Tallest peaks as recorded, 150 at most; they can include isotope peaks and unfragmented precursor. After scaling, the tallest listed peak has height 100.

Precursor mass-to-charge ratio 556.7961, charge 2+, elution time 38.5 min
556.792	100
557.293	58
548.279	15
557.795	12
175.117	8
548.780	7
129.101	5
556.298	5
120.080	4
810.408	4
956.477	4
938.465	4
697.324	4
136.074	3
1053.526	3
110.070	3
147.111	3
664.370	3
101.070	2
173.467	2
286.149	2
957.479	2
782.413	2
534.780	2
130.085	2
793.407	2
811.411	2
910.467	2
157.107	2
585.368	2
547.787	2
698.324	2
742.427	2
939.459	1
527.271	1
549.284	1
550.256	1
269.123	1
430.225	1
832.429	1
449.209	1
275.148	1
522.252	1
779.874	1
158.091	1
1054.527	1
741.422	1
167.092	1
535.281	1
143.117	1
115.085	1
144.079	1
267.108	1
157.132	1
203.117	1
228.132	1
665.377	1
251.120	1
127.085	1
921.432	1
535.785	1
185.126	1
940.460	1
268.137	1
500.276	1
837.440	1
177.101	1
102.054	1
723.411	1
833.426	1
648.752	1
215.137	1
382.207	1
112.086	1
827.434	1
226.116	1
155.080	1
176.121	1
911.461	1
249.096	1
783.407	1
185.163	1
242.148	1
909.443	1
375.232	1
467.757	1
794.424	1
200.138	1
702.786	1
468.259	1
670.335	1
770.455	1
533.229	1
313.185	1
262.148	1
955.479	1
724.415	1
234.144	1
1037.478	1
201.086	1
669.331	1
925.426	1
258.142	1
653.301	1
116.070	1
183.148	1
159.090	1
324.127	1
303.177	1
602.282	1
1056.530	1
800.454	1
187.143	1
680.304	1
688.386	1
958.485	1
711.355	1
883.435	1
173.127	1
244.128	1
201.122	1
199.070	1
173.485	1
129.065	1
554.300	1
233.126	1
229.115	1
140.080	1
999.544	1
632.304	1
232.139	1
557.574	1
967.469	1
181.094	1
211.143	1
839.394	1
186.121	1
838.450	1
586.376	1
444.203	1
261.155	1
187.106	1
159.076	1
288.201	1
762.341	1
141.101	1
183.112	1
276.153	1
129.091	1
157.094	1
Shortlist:
1. RYETFLQR [very strong, 99%]
Modifications: none
Molecular formula: C50H77N15O14
Monoisotopic mass: 1111.5774 Da
Share of listed intensity explained: 72%
Protein match: Unconventional myosin-Ic (H4Q32_013197, A0ABQ8M132)
Organism: Labeo rohita
Neutral mass: 1111.578 Da
Residues the ladder does not order: none
Fragment annotation: y1+ at 175.117, y2+ at 303.177, y5+ at 664.370, y6+ at 793.407, y7+ at 956.477, b3+ at 449.209, b4+ at 550.256, b5+ at 697.324, b6+ at 810.408, b7+ at 938.465, y1-H2O+ at 157.107, y1-NH3+ at 158.091, y2-NH3+ at 286.149, b4-NH3+ at 533.229, b5-NH3+ at 680.304, b7-NH3+ at 921.432, a5+ at 669.331, a6+ at 782.413, a7+ at 910.467, p-H2O++ at 547.787, p-NH3++ at 548.279, p++ at 556.792, LQ internal at 242.148, imm. Q at 101.070, imm. E at 102.054, imm. R-NH3 at 112.086, imm. F at 120.080, imm. Y at 136.074, y1+ M+1 at 176.121, p-NH3++ M+1 at 548.780, p-NH3++ M+2 at 549.284, p++ M+1 at 557.293, p++ M+2 at 557.795, y5+ M+1 at 665.377, b5+ M+1 at 698.324, b6+ M+1 at 811.411, y7+ M+1 at 957.479, y7+ M+2 at 958.485

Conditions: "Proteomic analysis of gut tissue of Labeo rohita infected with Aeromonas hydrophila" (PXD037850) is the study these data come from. Taxonomy: Labeo rohita. Conditions of this sample: material: intestine tissue; treatment: vehicle (PBS injection); time: 48 hours post infection. The protease used was trypsin. Instrument: Orbitrap Fusion; fragmentation: HCD.